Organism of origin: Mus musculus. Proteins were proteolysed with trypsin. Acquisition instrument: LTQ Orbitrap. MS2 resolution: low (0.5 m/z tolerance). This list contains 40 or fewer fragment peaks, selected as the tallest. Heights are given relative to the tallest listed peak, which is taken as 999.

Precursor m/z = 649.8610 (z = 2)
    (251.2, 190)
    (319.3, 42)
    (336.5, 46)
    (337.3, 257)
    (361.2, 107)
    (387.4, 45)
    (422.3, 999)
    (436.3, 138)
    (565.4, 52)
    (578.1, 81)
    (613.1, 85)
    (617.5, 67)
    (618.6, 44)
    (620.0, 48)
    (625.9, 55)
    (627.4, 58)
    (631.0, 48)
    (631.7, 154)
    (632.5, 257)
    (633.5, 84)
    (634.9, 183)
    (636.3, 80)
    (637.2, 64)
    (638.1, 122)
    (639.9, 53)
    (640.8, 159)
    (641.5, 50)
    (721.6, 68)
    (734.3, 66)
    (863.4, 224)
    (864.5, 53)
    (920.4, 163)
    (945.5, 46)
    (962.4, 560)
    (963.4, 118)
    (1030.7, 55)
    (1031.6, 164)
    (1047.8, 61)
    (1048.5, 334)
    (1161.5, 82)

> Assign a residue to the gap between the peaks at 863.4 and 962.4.
The gap is 99.0, which matches valine (V), residue mass 99.1.

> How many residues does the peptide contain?
12 amino acid residues.

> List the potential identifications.
  HLQAQGVEVPSK[Label:13C(6)]: 0.99

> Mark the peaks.
y3 337.3, y4 436.3, y5 565.4, y9 920.4, y10 1048.5, y11 1161.5, b2 251.2, b5 578.1, b7 734.3, b8 863.4, b9 962.4, y3-H2O 319.3, y10-H2O 1030.7, b9-NH3 945.5, a4 422.3, b3-H2O or y7²⁺ 361.2, y10-NH3 or a10 1031.6, p-H2O²⁺ 640.8, b8 M+1 864.5, b9 M+1 963.4

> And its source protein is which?
Eukaryotic translation initiation factor 5B (Eif5b, Q05D44), residues 424 to 435.